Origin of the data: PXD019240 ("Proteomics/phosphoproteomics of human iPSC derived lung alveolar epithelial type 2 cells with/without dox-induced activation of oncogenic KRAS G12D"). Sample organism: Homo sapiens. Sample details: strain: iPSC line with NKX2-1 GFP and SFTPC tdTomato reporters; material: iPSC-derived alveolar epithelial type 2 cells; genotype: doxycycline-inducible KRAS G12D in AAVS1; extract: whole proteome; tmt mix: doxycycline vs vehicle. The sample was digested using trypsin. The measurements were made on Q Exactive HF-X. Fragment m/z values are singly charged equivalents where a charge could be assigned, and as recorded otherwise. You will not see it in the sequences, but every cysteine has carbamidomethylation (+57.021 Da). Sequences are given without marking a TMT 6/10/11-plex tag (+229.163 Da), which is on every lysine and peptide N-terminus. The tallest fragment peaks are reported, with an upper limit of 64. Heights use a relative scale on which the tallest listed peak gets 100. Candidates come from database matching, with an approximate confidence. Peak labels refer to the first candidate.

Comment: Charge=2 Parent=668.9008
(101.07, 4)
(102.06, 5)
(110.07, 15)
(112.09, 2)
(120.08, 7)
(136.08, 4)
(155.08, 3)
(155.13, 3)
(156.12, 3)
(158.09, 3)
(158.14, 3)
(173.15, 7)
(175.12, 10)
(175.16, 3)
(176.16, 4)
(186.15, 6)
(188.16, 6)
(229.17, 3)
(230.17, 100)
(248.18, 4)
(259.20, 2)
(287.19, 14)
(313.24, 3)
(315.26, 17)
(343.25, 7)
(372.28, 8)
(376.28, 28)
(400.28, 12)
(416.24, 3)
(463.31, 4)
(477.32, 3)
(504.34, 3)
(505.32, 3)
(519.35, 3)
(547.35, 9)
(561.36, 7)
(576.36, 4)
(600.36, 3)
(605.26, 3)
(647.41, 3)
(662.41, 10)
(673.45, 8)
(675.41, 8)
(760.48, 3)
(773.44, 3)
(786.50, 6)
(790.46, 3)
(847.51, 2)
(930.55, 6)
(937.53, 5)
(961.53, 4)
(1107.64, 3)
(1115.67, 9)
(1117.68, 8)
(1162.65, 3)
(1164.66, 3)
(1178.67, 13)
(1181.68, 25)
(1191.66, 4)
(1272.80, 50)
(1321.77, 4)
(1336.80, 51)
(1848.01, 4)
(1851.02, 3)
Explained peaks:
* 376.28 = y1+
* 504.34 = y2+
* 561.36 = y3+
* 662.41 = y4+
* 790.46 = y5+
* 937.53 = y6+
* 287.19 = b1+
* 400.28 = b2+
* 547.35 = b3+
* 675.41 = b4+
* 961.53 = b7+
* 773.44 = y5-NH3+
* 259.20 = a1+
* 372.28 = a2+
* 519.35 = a3+
* 647.41 = a4+
* 1336.80 = prec+
* 101.07 = imm(Q)
* 120.08 = imm(F)
* 230.17 = tag ion
Leading candidate: GLFQTGQK - 99%
Modifications: only the fixed ones
Molecular formula: C55[13C]8H103N13[15N]2O16
Monoisotopic mass: 1335.7916 Da
Explained intensity: 50%
Bond coverage: 7 of 7
Protein match: DNA replication complex GINS protein PSF3 (GINS3, Q9BRX5)
Position in protein: 174-181
Measured neutral mass: 1335.787 Da